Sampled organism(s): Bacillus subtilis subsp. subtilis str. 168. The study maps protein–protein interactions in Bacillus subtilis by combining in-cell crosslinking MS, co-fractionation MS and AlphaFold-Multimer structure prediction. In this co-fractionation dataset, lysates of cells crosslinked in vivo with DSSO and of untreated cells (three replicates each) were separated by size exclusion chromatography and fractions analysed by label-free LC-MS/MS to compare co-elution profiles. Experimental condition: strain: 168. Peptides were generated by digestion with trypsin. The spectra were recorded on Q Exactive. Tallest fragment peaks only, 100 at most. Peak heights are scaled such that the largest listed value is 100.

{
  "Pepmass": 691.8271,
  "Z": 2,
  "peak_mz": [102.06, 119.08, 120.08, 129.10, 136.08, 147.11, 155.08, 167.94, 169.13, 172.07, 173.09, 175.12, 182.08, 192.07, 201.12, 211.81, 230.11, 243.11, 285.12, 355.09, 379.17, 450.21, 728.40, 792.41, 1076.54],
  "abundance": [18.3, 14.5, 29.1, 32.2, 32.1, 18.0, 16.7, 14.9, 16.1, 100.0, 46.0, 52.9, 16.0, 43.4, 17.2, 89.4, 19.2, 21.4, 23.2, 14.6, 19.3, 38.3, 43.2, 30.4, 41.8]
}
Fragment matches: 175.12 = y1 +R | 379.17 = y3 +GM(+15.99) | 450.21 = y4 +A | 792.41 = y7 +TQL | 172.07 = b2 +GN | 243.11 = b3 +A | 120.08 = immonium F
Putative peptide: GNASNFTQLAGM(+15.99)R (confidence 99%)
Modified residues: oxidation on M12 | Bonds covered: 6 of 12 | Taxon: Bacillus subtilis | Precursor neutral mass: 1381.640 Da